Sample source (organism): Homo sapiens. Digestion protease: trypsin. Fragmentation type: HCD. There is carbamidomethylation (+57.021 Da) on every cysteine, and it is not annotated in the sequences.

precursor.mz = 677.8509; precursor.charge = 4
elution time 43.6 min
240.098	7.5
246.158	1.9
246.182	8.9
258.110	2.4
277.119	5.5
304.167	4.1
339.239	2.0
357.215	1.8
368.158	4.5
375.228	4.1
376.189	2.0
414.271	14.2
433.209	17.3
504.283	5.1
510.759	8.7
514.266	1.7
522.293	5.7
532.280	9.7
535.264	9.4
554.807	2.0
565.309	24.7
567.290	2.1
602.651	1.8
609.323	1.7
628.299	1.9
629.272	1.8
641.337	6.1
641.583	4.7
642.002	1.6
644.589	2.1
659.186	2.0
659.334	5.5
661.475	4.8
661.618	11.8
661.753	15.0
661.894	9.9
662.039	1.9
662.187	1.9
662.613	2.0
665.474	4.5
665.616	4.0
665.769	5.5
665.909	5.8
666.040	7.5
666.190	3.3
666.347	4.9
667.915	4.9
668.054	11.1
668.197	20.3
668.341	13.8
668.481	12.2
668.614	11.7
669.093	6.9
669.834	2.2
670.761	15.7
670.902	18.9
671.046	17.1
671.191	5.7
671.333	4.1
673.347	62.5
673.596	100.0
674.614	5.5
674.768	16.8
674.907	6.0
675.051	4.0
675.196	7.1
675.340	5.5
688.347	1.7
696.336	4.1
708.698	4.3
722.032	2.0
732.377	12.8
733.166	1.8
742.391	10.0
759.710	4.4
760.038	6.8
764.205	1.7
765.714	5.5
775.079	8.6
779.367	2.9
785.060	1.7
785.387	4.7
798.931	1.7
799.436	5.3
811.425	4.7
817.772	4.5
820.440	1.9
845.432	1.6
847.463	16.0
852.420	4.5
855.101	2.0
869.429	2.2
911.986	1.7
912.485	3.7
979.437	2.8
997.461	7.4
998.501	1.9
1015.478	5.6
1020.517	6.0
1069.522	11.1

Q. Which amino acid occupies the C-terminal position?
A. Lysine, written K.

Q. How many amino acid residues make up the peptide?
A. 25 residues in total.

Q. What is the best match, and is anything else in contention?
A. EQQKAEATEPLKSAKPGQEEDGPLK [near certain]

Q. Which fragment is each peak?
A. 240.10 b2-18, 258.11 b2, 339.24 y3-18, 368.16 b3-18, 414.27 y4, 514.27 b4, 535.26 y10^2, 565.31 y16^3, 567.29 b5-18, 641.34 b18^3, 642.00 y18^3, 668.34 b12-18^2, 669.83 y13-17^2, 673.35 parent-18^4, 673.60 parent-17^4, 696.34 b6-18, 708.70 y20^3, 732.38 y21^3, 742.39 y14^2, 765.71 b21^3, 775.08 y22^3, 785.39 b7, 798.93 y15^2, 811.43 b15-18^2, 817.77 y23^3, 820.44 b15^2, 847.46 y16^2, 911.99 y17^2, 997.46 b9-18, 1015.48 b9, 1069.52 y10

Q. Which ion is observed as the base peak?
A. The peak at m/z 673.596 is assigned to parent-17^4, which represents the whole peptide after loss of ammonia.

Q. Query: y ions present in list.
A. y4, y10, y14, y15, y16, y17, y18, y20, y21, y22 and y23.

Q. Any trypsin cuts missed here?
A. missed=2; after K4 and K12.